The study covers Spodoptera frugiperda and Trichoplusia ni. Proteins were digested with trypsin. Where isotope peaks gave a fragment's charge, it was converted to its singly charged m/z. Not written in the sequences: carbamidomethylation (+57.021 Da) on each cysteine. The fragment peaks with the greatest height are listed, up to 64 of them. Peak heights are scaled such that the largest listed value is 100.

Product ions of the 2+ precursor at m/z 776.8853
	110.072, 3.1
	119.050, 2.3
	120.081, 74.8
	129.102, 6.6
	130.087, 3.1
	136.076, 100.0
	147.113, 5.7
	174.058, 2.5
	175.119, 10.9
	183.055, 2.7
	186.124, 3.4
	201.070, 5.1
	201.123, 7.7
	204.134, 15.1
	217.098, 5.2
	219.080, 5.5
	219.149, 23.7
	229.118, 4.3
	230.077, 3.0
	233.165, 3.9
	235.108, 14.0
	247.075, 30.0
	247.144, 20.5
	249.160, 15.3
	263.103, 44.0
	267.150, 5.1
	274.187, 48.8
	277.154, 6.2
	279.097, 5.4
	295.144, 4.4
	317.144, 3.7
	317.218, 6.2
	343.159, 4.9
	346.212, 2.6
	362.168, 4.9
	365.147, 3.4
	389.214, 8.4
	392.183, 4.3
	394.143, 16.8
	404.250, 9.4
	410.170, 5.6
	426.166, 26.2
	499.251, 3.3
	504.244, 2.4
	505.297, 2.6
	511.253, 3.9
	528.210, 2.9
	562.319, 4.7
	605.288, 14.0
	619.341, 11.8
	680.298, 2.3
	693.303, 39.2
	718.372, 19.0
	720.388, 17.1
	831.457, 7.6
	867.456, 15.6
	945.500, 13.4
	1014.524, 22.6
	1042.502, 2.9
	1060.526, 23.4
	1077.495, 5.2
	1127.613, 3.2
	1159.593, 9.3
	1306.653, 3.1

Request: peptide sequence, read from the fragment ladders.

The 2+ precursor ion, m/z 776.8853, has neutral mass 1551.756 Da.

y series, C-terminal residue first, counted from water plus a proton (19.018):
y1 147.113: +128.095 = K
y2 204.134: +57.021 = G
y3 317.218: +113.084 = L/I
y4 404.250: +87.032 = S
y5 505.297: +101.047 = T
y6 562.319: +57.022 = G
y7 619.341: +57.022 = G
y8 720.388: +101.047 = T
y9 867.456: +147.068 = F
y10 1014.524: +147.068 = F
y11 1127.613: +113.089 = L/I
The whole peptide (MH+) lies 425.15 above the last y ion, matching a stretch that the mass alone does not identify

b series, read from the N-terminus, beginning at a proton (1.007):
b2 263.103: +262.096 = a gap that could be D + F, or M + M
b3 426.166: +163.063 = Y

So far the sequence reads [262.096 Da]YLFFTGGTSLGK, with masses in place of the unread parts. Each L may be isoleucine.

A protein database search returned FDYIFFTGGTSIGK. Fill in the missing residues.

FD accounts for the 262.096 gap (calc. 262.095).
Whole peptide: calculated 1551.761 Da, measured 1551.756.

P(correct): 0.99
Annotation: imm Y 136.076, imm F 120.081, b2 263.103, b3 426.166, y10 1014.524, y8 720.388, y9 867.456, int. YI-CO 249.160, y2 204.134, a2 235.108, y7 619.341, y4 404.250, int. SI 201.123, y1-H2O 129.102, int. YI 277.154, y3 317.218, y1 147.113, int. DY 279.097, int. FF-CO 267.150, y6 562.319, int. FF 295.144, int. DYI 392.183, int. TGGT 317.144, y2-H2O 186.124, y10-NH3++ 499.251, y11 1127.613, y1-NH3 130.087, y5 505.297